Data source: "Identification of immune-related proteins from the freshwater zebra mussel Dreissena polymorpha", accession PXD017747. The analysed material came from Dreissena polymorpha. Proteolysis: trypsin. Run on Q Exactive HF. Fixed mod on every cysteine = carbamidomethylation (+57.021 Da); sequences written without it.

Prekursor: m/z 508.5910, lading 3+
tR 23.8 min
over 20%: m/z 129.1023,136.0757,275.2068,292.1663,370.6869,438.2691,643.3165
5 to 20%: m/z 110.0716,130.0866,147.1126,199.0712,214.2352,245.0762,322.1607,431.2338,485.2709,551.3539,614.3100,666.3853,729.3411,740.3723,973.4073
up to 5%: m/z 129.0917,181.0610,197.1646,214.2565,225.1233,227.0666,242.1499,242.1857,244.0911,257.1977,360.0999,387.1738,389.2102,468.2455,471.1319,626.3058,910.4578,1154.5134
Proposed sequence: KLQDEDEDLYKK
Confidence in the match: very strong
Monoisotopic mass: 1522.7515 Da
Explained intensity: 62%
Cleavages seen: 10 of 11
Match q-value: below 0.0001
Protein: Large ribosomal subunit protein uL18 (DPMN_151457, A0A9D4J6Z2)
Organism: Dreissena polymorpha
Precursor neutral mass: 1522.751 Da
Fragment annotation: [(129.1023, "y1-H2O"), (136.0757, "Imm-Y"), (275.2068, "y2"), (438.2691, "y3"), (130.0866, "y1-NH3"), (729.3411, "b6"), (147.1126, "y1"), (485.2709, "b4"), (666.3853, "y5"), (551.3539, "y4"), (614.3100, "b5"), (973.4073, "b8"), (242.1857, "b2"), (360.0999, "internal-DED"), (389.2102, "y6-H2O^2+"), (468.2455, "b4-NH3"), (910.4578, "y7"), (257.1977, "y2-H2O"), (1154.5134, "y9")]